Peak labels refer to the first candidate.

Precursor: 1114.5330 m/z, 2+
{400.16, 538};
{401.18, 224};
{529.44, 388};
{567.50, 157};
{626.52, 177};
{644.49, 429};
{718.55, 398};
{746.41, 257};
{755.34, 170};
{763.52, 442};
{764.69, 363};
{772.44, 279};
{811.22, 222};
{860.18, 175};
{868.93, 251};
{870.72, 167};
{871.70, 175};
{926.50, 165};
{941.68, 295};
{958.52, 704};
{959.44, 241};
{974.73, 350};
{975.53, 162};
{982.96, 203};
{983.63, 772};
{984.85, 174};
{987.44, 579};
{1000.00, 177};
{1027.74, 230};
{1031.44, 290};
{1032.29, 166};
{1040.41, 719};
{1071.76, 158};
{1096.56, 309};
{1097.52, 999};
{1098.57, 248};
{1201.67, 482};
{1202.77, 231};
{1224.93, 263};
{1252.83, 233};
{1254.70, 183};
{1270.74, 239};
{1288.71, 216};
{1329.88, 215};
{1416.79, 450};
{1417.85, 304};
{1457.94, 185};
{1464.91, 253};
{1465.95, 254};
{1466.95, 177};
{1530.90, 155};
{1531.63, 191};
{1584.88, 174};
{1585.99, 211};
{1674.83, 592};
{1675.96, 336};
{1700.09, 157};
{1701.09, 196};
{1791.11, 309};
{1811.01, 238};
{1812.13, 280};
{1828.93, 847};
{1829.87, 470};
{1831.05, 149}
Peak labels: 400.16 is y4, 529.44 is y5 +E, 644.49 is y6 +D, 772.44 is y7 +Q, 958.52 is y8 +W, 1201.67 is y10 +NE, 1416.79 is y12 +SQ, 1530.90 is y13 +N, 1674.83 is y15 +GS, 1027.74 is b10, 1270.74 is b12 +NE, 1584.88 is b14 +WQ, 1828.93 is b16 +DE, 755.34 is y7-NH3, 1811.01 is b16-H2O, 959.44 is y8 isotope, 1202.77 is y10 isotope, 1417.85 is y12 isotope, 1585.99 is b14 isotope, 1675.96 is y15 isotope, 1812.13 is b16-H2O isotope, 1829.87 is b16 isotope
Candidate peptides:
1) LVLLDGSNSQNEWQDEPGAR [99%]
Molecular formula: C94H146N28O35
Error: +0.4 ppm
Explained intensity: 40%
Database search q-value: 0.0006
Termini: one end was not made by the enzyme
Order taken from the database: L1-D5, G6-S7, S9-Q10, N11-E12, P17-R20

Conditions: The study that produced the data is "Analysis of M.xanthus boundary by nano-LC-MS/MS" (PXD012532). Biological source: Myxococcus xanthus DK 1622. Sample details: strain: DK1622; material: colony cells from interaction zone; medium: CTT agar (1.5%); pairing: wild type with wild type (non-boundary); genotype: wild type. Proteins were proteolysed with trypsin. Measured on LTQ Orbitrap Velos (CID). Fragments were measured at unit resolution, so match them within 0.5 m/z.